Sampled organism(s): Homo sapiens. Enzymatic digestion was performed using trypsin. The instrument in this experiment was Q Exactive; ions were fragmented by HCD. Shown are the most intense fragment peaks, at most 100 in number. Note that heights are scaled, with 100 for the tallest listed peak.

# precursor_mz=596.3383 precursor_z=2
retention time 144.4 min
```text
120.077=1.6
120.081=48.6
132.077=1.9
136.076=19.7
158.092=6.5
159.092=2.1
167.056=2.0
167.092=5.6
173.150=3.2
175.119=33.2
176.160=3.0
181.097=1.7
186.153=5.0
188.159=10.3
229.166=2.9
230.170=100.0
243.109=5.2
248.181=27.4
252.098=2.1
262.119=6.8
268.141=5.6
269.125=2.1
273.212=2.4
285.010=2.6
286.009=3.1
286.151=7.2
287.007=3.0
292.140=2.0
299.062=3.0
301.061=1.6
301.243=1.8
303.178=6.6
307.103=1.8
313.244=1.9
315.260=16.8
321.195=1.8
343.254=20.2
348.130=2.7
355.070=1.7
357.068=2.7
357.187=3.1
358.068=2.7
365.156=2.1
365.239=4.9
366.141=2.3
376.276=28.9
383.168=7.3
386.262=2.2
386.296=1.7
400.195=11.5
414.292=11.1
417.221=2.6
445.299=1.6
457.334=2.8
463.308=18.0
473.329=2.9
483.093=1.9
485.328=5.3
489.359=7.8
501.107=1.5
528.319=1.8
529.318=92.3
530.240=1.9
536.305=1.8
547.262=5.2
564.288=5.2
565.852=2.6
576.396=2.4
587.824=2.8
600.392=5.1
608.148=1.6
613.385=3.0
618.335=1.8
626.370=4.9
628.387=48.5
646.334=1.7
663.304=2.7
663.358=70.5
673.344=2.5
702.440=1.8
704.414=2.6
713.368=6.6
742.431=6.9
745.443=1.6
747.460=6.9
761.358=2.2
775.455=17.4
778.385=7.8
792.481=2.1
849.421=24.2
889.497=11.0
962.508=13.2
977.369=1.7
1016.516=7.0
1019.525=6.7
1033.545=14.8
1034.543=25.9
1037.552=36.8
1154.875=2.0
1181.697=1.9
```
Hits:
1. (tmt)-LADVFNQR (near certain)
Modifications: a TMT 6/10/11-plex tag on the N-terminus; Theoretical neutral mass: 1190.6611 Da; Matched intensity: 60%; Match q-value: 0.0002; Precursor neutral mass: 1190.662 Da
Labelled peaks: imm. F = 120.081 | y1-NH3 = 158.092 | y1 = 175.119 | tag ion = 230.170 | internal-NQ = 243.109 | internal-FN = 262.119 | y2-NH3 = 286.151 | y2 = 303.178 | a1 = 315.260 | b1 = 343.254 | a2 = 386.296 | y3-NH3 = 400.195 | b2 = 414.292 | y3 = 417.221 | b3 = 529.318 | y4-NH3 = 547.262 | y4 = 564.288 | precursor-NH3++ = 587.824 | a4 = 600.392 | b4 = 628.387 | y5-NH3 = 646.334 | y5 = 663.358 | a5 = 747.460 | y6-NH3 = 761.358 | b5 = 775.455 | y6 = 778.385 | y7 = 849.421 | b6 = 889.497